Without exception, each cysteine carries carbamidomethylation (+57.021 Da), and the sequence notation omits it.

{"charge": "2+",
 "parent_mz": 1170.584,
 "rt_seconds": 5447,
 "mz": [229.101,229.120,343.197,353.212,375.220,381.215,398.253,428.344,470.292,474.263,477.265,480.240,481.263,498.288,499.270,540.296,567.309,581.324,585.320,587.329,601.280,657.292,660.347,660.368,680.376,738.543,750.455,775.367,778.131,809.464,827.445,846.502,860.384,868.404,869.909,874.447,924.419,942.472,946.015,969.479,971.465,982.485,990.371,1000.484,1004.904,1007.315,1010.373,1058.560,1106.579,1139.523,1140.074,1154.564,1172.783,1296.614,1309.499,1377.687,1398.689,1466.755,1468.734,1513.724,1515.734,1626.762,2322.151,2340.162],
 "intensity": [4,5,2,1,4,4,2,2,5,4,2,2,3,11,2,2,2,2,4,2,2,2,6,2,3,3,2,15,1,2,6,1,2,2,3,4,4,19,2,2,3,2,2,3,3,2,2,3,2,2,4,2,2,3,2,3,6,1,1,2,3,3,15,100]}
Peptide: EVLGVSIEDPENLAVDWVNNK
Match confidence: high
Molecular formula: C103H162N26O36
Calculated mass: 2339.1645 Da
Intensity explained: 64%
Backbone bonds with an ion: 11 of 20
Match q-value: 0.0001
Protein's organism: Bos taurus
Neutral mass: 2339.153 Da
Order taken from the database: E1-V2, L3-G4, I7-E8, P10-N12, L13-A14, V18-K21
Fragment ions: 229.120: b2 | 381.215: b4-18 | 470.292: a5 | 474.263: y4 | 498.288: b5 | 567.309: b6-18 | 585.320: b6 | 660.347: y5 | 775.367: y6 | 827.445: b8 | 869.909: y15-17^2+ | 874.447: y7 | 942.472: b9 | 971.465: y17^2+ | 1058.560: y9 | 1377.687: b13-18 | 1398.689: y12 | 1513.724: y13 | 2340.162: prec

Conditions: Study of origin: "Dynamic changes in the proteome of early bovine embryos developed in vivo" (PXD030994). Sample organism: Bos taurus. Conditions of this sample: strain: Holstein (donor dams); material: pooled embryos; setting: developed in vivo; time: blastocyst. Proteins were digested with trypsin. MS/MS acquired on timsTOF Pro.